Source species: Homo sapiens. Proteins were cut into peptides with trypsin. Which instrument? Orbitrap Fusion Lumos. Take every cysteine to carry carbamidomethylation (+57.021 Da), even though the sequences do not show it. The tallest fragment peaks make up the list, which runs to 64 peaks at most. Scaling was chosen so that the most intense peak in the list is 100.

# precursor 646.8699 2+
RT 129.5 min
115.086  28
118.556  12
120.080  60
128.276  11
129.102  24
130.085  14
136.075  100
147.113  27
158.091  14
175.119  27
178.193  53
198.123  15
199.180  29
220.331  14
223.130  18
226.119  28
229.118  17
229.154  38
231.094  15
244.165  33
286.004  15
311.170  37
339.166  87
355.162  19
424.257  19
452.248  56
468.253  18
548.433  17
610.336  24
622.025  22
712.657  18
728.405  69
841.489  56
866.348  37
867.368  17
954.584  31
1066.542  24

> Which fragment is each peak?
ion	m/z
y1 +K	147.113
y2 +P	244.165
y4 +HS	468.253
y6 +FL	728.405
y7 +I	841.489
y8 +L	954.584
b3 +(pyro)-QNL	339.166
b4 +L	452.248
y1-H2O	129.102
y1-NH3	130.085
a3	311.170
a4	424.257
imm. F	120.080

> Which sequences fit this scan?
(pyro)-QNLLIFLHSPK
Reliability: very high, 99%